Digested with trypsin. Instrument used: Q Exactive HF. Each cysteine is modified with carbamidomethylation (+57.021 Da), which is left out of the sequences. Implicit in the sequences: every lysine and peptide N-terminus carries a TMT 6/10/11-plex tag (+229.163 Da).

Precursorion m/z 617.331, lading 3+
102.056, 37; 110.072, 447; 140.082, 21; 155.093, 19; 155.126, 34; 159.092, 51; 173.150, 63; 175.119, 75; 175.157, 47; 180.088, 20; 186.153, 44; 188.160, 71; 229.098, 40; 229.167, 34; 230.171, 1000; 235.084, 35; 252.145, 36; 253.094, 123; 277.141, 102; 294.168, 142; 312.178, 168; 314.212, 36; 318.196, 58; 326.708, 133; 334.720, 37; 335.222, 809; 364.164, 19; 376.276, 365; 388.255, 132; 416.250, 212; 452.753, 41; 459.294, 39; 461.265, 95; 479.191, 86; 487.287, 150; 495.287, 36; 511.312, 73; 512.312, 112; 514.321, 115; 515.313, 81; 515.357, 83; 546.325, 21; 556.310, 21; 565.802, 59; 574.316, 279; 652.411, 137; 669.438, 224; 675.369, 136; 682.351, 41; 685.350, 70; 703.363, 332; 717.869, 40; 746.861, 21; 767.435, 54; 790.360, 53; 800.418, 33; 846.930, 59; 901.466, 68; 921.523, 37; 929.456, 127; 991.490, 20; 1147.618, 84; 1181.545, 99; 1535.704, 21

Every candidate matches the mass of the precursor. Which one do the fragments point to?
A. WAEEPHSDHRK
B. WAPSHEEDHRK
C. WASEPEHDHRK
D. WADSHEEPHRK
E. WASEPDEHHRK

C, i.e. WASEPEHDHRK. In terms of matched b and y ions, the counts are 8 for A, 8 for B, 15 for C, 8 for D and 12 for E.

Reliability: 99%
Peaks accounted for:
102.06 imm(E)
110.07 imm(H)
159.09 imm(W)
230.17 whole tag
253.09 internal-HD
294.17 internal-HR
326.71 y3-NH3^2
335.22 y3^2
364.16 internal-PEH
376.28 y1
388.26 a1
416.25 b1
452.75 y5-NH3^2
459.29 a2
461.27 y5^2
479.19 internal-PEHD
487.29 b2
546.33 a3
556.31 b3-H2O
565.80 y7-NH3^2
574.32 b3
652.41 y3-NH3
669.44 y3
675.37 a4
682.35 y9^2
685.35 b4-H2O
703.36 b4
717.87 y10^2
767.44 y4-NH3
800.42 b5
901.47 a6
921.52 y5
929.46 b6
1147.62 y7
1181.55 b8